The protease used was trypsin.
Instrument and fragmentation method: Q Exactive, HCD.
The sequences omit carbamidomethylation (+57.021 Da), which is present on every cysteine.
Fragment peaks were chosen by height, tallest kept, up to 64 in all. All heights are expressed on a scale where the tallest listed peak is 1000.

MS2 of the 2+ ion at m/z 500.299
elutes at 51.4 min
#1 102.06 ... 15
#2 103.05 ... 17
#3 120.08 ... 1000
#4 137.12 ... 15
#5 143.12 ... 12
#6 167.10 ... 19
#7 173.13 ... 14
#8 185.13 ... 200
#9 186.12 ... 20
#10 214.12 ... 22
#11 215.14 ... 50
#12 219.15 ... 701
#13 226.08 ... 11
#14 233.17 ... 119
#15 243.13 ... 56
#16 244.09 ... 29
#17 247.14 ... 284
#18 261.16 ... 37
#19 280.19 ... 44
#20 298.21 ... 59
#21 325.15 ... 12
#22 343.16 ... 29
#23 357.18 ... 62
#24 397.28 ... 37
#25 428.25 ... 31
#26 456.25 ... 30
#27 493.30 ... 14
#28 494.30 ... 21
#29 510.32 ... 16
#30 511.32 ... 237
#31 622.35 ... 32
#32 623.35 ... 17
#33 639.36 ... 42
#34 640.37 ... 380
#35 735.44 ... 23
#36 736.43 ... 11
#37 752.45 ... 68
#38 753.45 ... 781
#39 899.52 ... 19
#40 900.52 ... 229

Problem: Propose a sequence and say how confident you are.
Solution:
1. VFLENVIR[Label:13C(6)15N(4)] (firm, 99%)

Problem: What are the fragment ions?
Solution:
102.06: immonium E
120.08: immonium F
185.13: y1
186.12: internal-NV-28
214.12: internal-NV
215.14: internal-LE-28
219.15: a2
226.08: internal-EN-18
233.17: internal-FL-28
243.13: internal-LE
244.09: internal-EN
247.14: b2
261.16: internal-FL
298.21: y2
325.15: internal-ENV-18
343.16: internal-ENV
357.18: internal-LEN
397.28: y3
456.25: internal-LENV
494.30: y4-17
511.32: y4
622.35: y5-18
640.37: y5
735.44: y6-18
736.43: y6-17
753.45: y6
900.52: y7

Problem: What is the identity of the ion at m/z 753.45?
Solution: m/z 753.45, ion y6, the last 6 residues (LENVIR), charge 1+.

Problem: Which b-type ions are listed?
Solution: b2.

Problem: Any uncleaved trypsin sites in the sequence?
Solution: None were missed.